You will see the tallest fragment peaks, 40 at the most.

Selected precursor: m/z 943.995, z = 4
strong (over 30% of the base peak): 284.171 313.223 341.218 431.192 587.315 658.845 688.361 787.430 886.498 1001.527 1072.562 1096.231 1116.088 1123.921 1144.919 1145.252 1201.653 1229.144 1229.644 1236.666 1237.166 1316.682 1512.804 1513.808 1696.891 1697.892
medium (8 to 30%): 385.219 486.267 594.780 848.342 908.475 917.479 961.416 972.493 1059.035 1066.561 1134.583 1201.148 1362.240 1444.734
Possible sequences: {"VGAIFMVDM(+15.99)AHIAGLVAAGVHPSPVPFADVVTTTTHK": "60%", "VGAIFM(+15.99)VDMAHIAGLVAAGVHPSPVPFADVVTTTTHK": "40%"}
These differ only in where the modification sits.
Protein: Serine hydroxymethyltransferase (glyA, B5Y8G6) | Location: 192-228 | Taxon: Coprothermobacter proteolyticus | Measured neutral mass: 3771.951 Da
Peak identities for the leading candidate: 284.171 [y2], 385.219 [y3], 486.267 [y4], 587.315 [y5], 688.361 [y6], 787.430 [y7], 886.498 [y8], 1001.527 [y9], 1072.562 [y10], 1316.682 [y12], 658.845 [y12 2+], 1512.804 [y14], 1696.891 [y16], 917.479 [y17 2+], 1066.561 [y21 2+], 1116.088 [y22 2+], 1201.148 [y24 2+], 1236.666 [y25 2+], 1144.919 [y33 3+], 341.218 [b4], 594.780 [b11 2+], 1229.144 [b25 2+], 908.475 [y17-H2O 2+], 313.223 [a4], 431.192 [int PFAD], 1145.252 [y33 3+ 13C], 1201.653 [y24 2+ 13C], 1229.644 [b25 2+ 13C], 1237.166 [y25 2+ 13C], 1513.808 [y14 13C], 1697.892 [y16 13C]

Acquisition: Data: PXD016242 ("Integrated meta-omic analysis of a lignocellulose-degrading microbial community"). Recorded for this sample: organism: SEM1b microbial consortium (Ruminiclostridium thermocellum, Coprothermobacter proteolyticus, Methanothermobacter thermautotrophicus and others); material: cells from culture; medium: spruce cellulose medium; time: 13 h. Proteins were cut into peptides with trypsin. Spectra were acquired by HCD fragmentation; the instrument was Q Exactive.